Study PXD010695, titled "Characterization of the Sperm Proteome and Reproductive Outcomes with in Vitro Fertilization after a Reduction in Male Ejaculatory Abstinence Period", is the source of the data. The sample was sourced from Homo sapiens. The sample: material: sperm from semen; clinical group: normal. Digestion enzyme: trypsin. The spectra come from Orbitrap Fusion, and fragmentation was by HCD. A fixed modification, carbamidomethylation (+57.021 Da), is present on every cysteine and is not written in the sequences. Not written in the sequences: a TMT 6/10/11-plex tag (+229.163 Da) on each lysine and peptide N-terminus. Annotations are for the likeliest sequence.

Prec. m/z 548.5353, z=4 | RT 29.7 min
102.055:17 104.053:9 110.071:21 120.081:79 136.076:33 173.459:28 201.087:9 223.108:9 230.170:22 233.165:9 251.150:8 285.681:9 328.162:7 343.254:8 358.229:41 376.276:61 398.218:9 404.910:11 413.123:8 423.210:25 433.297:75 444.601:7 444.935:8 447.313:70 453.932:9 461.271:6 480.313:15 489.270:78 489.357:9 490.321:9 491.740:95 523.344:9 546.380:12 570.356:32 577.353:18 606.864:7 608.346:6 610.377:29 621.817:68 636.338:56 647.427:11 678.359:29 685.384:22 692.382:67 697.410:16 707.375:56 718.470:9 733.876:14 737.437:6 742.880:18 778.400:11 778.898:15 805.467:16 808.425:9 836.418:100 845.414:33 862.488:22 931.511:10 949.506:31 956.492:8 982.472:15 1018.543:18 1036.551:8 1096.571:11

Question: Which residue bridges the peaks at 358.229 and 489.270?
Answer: They sit 131.041 apart, and that matches methionine (M) (residue mass 131.040).

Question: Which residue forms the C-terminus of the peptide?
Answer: It is lysine (K).

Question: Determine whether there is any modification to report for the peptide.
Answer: No, none to report.

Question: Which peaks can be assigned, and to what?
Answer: 376.276 = y1; 433.297 = y2; 570.356 = y3; 285.681 = y3++; 685.384 = y4; 845.414 = y5; 423.210 = y5++; 982.472 = y6; 491.740 = y6++; 328.162 = y6+++; 621.817 = y8++; 678.359 = y9++; 742.880 = y10++; 778.400 = y11++; 358.229 = b1; 489.270 = b2; 636.338 = b3; 707.375 = b4; 836.418 = b5; 949.506 = b6; 1096.571 = b7; 733.876 = y10-H2O++; 461.271 = a2; 608.346 = a3; 808.425 = a5; 201.087 = int AE; 251.150 = int LH; 398.218 = int FLH; 413.123 = int HCD; 102.055 = Imm-E; 104.053 = Imm-M; 110.071 = Imm-H; 120.081 = Imm-F; 230.170 = cleaved tag; 778.898 = y11++ isotope

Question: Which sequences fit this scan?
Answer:
  QMFAELFLHCDHGK, probability 99%

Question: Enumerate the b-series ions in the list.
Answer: b1, b2, b3, b4, b5, b6 and b7.

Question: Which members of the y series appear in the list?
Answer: y1, y2, y3, y4, y5, y6, y8, y9, y10 and y11.